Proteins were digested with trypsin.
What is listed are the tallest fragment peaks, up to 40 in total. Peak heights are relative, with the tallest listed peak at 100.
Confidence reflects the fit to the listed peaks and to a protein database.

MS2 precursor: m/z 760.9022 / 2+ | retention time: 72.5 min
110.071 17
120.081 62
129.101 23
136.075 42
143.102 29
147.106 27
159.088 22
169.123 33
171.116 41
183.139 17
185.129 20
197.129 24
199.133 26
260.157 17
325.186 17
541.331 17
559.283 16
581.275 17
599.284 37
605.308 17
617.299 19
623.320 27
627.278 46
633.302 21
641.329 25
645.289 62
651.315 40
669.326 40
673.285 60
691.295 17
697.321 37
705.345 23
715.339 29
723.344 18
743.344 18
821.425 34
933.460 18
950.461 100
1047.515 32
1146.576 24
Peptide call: NPLFSYVEPVVVAS
Certainty: 0.60
Next best: n/a
Interpreted peaks:
950.461,b8
120.081,F immonium
136.075,Y immonium
821.425,b7
1047.515,b9
1146.576,b10
325.186,b3
559.283,b5